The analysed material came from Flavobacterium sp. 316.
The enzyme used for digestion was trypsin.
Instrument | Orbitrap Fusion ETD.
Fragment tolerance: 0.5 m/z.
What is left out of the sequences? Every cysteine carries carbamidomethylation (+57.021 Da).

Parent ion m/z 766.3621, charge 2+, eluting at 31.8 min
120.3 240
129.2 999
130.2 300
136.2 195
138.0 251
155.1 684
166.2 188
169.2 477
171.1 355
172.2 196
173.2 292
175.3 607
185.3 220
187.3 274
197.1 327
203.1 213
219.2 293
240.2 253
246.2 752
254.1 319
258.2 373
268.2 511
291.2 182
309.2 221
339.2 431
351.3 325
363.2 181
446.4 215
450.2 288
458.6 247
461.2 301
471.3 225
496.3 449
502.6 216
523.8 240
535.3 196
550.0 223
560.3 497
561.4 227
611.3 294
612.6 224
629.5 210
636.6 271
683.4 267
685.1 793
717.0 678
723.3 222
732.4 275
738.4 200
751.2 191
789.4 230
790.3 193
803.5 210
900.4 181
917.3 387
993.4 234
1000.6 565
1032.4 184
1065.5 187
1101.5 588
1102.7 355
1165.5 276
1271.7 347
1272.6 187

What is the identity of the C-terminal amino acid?
Residue: arginine (R).

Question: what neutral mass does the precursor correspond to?
1530.710 Da; that is (m/z − 1.00728) times 2.

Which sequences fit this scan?
VPGITM[Oxidation]QNDQGEAR
Probability correct: 99%
Next best: none

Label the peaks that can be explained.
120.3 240 unknown
129.2 999 unknown
130.2 300 unknown
136.2 195 unknown
138.0 251 unknown
155.1 684 unknown
166.2 188 unknown
169.2 477 a2
171.1 355 unknown
172.2 196 unknown
173.2 292 unknown
175.3 607 y1
185.3 220 unknown
187.3 274 unknown
197.1 327 b2
203.1 213 unknown
219.2 293 unknown
240.2 253 unknown
246.2 752 y2
254.1 319 b3
258.2 373 unknown
268.2 511 unknown
291.2 182 unknown
309.2 221 unknown
339.2 431 a4
351.3 325 unknown
363.2 181 unknown
446.4 215 unknown
450.2 288 b5-H2O
458.6 247 unknown
461.2 301 unknown
471.3 225 unknown
496.3 449 unknown
502.6 216 unknown
523.8 240 unknown
535.3 196 unknown
550.0 223 unknown
560.3 497 y5
561.4 227 y5+i
611.3 294 unknown
612.6 224 unknown
629.5 210 unknown
636.6 271 unknown
683.4 267 unknown
685.1 793 unknown
717.0 678 y13^2
723.3 222 unknown
732.4 275 unknown
738.4 200 unknown
751.2 191 unknown
789.4 230 y7
790.3 193 unknown
803.5 210 unknown
900.4 181 y8-NH3
917.3 387 y8
993.4 234 unknown
1000.6 565 unknown
1032.4 184 unknown
1065.5 187 unknown
1101.5 588 unknown
1102.7 355 unknown
1165.5 276 y10
1271.7 347 unknown
1272.6 187 unknown

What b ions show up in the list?
b2 and b3.

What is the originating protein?
TonB-dependent receptor (NU08_0970, A0A444W357, Flavobacterium anhuiense), residues 155 to 168; the same sequence is also encoded elsewhere (other genes: 2).

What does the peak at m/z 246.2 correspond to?
At m/z 246.2 the ion is y2, which denotes the last 2 residues (AR), charge 1+.

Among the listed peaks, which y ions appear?
y1, y2, y5, y7, y8, y10 and y13.